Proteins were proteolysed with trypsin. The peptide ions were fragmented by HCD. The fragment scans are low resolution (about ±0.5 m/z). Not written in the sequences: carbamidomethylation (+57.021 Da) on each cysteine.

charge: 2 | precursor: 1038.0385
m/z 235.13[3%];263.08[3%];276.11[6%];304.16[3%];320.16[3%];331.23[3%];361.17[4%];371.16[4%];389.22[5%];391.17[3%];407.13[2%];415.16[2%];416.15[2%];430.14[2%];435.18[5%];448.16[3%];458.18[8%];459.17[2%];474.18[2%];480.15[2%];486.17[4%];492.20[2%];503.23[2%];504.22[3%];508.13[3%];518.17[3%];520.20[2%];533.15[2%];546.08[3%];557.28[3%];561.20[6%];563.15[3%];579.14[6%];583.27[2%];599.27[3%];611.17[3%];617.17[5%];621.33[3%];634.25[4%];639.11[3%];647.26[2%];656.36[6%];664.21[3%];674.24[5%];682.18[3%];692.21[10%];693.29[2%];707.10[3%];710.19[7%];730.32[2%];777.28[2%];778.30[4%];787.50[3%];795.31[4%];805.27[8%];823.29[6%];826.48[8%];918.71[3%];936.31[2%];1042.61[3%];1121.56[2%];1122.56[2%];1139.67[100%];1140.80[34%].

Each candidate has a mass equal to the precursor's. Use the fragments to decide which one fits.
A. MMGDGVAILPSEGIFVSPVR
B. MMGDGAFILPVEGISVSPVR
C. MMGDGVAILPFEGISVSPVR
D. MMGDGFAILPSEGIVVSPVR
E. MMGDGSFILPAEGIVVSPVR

The answer is MMGDGFAILPSEGIVVSPVR, option D.

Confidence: very high
Annotation: 235.13 a2, 263.08 b2, 320.16 b3, 371.16 y3, 407.13 a4, 435.18 b4, 458.18 y4, 459.17 y4 M+1, 474.18 b5-H2O, 492.20 b5, 557.28 y5, 611.17 a6, 639.11 b6, 656.36 y6, 682.18 a7, 692.21 b7-H2O, 693.29 b7-H2O M+1, 710.19 b7, 795.31 a8, 805.27 b8-H2O, 823.29 b8, 826.48 y8, 936.31 b9, 1042.61 y10, 1121.56 y11-H2O, 1139.67 y11, 1140.80 y11 M+1